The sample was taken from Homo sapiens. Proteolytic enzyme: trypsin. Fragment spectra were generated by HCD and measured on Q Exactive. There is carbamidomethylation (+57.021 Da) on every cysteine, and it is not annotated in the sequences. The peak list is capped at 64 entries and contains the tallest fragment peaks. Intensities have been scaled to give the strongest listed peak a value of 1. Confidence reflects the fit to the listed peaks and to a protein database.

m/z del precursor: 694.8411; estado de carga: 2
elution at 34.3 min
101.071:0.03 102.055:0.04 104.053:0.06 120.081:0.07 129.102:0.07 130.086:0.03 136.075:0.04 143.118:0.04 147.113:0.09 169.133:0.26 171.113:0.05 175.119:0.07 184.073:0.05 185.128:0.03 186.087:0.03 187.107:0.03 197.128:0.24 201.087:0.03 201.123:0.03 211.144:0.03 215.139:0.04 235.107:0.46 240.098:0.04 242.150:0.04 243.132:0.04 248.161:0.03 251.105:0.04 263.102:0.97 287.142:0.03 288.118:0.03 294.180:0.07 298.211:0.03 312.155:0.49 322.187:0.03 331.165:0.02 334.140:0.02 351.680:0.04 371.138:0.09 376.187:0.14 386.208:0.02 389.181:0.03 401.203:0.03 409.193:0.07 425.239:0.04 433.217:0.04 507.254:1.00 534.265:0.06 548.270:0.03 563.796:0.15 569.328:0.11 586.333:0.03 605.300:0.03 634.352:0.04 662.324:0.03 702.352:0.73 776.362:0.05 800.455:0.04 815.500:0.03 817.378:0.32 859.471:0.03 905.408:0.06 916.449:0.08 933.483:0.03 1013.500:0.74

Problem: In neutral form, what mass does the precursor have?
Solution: 1387.668 Da = 2 × (m/z − 1.00728).

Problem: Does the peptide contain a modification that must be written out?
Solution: Nope.

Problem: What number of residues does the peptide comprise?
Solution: Residue count: 13.

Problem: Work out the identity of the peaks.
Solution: {"y1 +R": 175.119, "y4 +SNG": 433.217, "y5 +T": 534.265, "y6 +A": 605.300, "y7 +P": 702.352, "y7^2": 351.680, "y8 +D": 817.378, "y8^2": 409.193, "y9 +V": 916.449, "y10 +P": 1013.500, "y10^2": 507.254, "y11^2 +L": 563.796, "b2 +DF": 263.102, "b3 +L": 376.187, "a2": 235.107, "int. PV-CO": 169.133, "int. PV": 197.128, "int. LP": 211.144, "int. PVD": 312.155, "int. LPVD": 425.239, "imm F": 120.081}

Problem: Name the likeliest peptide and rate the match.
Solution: DFLPVDPATSNGR (very strong)

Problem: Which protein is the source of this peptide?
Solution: Receptor-type tyrosine-protein phosphatase F (PTPRF, P10586), residues 171 to 183.

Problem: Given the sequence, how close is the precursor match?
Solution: Using the theoretical m/z of 694.8439, one obtains an error of -4.0 ppm.

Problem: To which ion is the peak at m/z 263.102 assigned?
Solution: m/z 263.102 is due to b2, that is, the first 2 residues (DF), charge 1+.